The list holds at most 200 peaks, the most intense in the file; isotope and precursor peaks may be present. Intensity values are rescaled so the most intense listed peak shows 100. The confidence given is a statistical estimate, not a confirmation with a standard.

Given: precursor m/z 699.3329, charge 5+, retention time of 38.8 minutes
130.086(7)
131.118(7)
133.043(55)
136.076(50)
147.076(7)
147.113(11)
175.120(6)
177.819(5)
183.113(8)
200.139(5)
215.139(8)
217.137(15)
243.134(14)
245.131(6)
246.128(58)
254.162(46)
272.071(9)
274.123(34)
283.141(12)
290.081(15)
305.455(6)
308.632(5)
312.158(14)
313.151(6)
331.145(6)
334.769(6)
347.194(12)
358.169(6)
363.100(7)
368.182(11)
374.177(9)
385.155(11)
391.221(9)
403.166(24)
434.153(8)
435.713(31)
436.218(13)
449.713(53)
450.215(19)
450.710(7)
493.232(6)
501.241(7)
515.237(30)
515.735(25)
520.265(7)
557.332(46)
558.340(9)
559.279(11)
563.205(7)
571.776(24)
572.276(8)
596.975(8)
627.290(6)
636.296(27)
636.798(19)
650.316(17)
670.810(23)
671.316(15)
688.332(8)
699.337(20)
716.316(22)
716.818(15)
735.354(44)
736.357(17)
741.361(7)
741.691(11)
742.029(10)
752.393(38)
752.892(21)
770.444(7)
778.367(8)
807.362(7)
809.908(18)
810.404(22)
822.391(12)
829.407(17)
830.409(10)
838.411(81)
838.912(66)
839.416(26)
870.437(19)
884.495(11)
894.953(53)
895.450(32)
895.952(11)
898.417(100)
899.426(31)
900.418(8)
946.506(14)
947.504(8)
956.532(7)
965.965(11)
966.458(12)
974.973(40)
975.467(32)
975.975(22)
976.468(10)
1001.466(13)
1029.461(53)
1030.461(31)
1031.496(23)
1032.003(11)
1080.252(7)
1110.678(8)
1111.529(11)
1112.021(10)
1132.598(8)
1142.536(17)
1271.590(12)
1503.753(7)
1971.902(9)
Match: RPHETGGYMLEC[Carbamidomethyl]LC[Carbamidomethyl]LGN[Deamidated]GKGEWTC[Carbamidomethyl]KPIAEK
ID confidence: near certain
PTMs: carbamidomethylation on C12, carbamidomethylation on C14, deamidation on N17 and carbamidomethylation on C24
Precursor mass error: +5.3 ppm
Explained intensity: 82%
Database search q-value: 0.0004
Neutral mass: 3491.628 Da
Order not fixed by the main ion series: R1-P2, T5-G7, G18-E21, T23-K25, P26-I27, A28-E29
Assigned peaks:
| m/z | ion |
|---|---|
| 898.417 | b8 |
| 838.411 | y15(2+) |
| 838.912 | y15(2+)+i |
| 246.128 | internal-C[Carbamidomethyl]L-28 |
| 133.043 | Imm-C(cam) |
| 894.953 | y16(2+) |
| 449.713 | b8(2+) |
| 1029.461 | b9 |
| 136.076 | Imm-Y |
| 254.162 | b2 |
| 557.332 | y5 |
| 735.354 | b7 |
| 974.973 | y17(2+) |
| 752.393 | y13(2+) |
| 274.123 | internal-C[Carbamidomethyl]L |
| 975.467 | y17(2+)+i |
| 895.450 | y16(2+)+i |
| 899.426 | b8+i |
| 1030.461 | b9+i |
| 515.237 | b9(2+) |
| 636.296 | b11(2+) |
| 839.416 | y15(2+)+2i |
| 515.735 | b9(2+)+i |
| 403.166 | internal-LEC[Carbamidomethyl] |
| 571.776 | b10(2+) |
| 1031.496 | y18(2+) |
| 810.404 | y14(2+)+i |
| 716.316 | b12(2+) |
| 975.975 | y17(2+)+2i |
| 752.892 | y13(2+)+i |
| 636.798 | b11(2+)+i |
| 450.215 | b8(2+)+i |
| 809.908 | y14(2+) |
| 650.316 | y17(3+) |
| 829.407 | y15-18(2+) |
| 1142.536 | b10 |
| 736.357 | b7+i |
| 716.818 | b12(2+)+i |
| 290.081 | internal-EC[Carbamidomethyl] |
| 217.137 | internal-ML-28 |
| 243.134 | internal-LE |
| 946.506 | y8 |
| 1001.466 | a9 |
| 1271.590 | b11 |
| 347.194 | y3 |
| 895.952 | y16(2+)+2i |
| 147.113 | y1 |
| 385.155 | internal-LEC[Carbamidomethyl]-18 |
| 1032.003 | y18(2+)+i |
| 1111.529 | y19(2+) |
| 368.182 | b7(2+) |
| 559.279 | y15(3+) |
| 741.691 | y19(3+)+i |
| 965.965 | y17-18(2+) |
| 1112.021 | y19(2+)+i |
| 742.029 | y19(3+)+2i |
| 391.221 | b3 |
| 272.071 | internal-EC[Carbamidomethyl]-18 |
| 558.340 | y5+i |
| 374.177 | internal-MLE |
| 947.504 | y8+i |
| 1132.598 | y9 |
| 434.153 | internal-C[Carbamidomethyl]LC[Carbamidomethyl] |
| 900.418 | b15-18(2+) |
| 572.276 | b10(2+)+i |
| 596.975 | y16(3+) |
| 215.139 | internal-LE-28 |
| 520.265 | b4 |
| 741.361 | y19(3+) |
| 1503.753 | y13 |
| 130.086 | y1-17 |
| 627.290 | b11-18(2+) |
| 245.131 | internal-ML |
| 331.145 | internal-C[Carbamidomethyl]LG |

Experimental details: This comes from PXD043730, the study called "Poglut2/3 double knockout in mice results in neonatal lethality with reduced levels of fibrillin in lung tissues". The sample originates from Mus musculus. Digestion protease: trypsin. Which instrument and fragmentation? Q Exactive and HCD.